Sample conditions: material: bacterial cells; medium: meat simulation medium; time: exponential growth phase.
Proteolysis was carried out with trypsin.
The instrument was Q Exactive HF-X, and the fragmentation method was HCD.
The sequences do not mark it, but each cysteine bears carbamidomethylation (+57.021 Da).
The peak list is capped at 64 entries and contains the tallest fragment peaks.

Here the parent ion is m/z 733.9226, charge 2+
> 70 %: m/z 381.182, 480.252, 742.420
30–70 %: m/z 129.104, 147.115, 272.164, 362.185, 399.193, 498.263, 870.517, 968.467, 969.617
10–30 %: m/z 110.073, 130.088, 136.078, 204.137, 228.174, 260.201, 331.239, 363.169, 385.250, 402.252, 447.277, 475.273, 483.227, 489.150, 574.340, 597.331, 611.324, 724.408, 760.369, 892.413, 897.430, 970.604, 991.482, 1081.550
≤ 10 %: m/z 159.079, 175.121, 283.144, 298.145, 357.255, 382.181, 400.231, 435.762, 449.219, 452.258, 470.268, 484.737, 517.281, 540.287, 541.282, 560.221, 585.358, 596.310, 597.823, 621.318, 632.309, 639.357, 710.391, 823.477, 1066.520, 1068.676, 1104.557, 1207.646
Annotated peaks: {"y1": 147.115, "y2": 260.201, "y3": 331.239, "y7": 742.420, "y8": 870.517, "y8^2+": 435.762, "y11^2+": 585.358, "b3": 298.145, "b4": 399.193, "b5": 498.263, "b6": 597.331, "b12": 1207.646, "y1-H2O": 129.104, "y1-NH3": 130.088, "y7-H2O": 724.408, "b4-H2O": 381.182, "b5-H2O": 480.252, "a5": 470.268, "VK internal": 228.174, "PAN internal": 283.144, "PANEA internal": 483.227, "PANEAI internal": 596.310}
Rank 1: LN[-17.0265]STVVKPANEAIK 0.70
Measured neutral mass: 1465.831 Da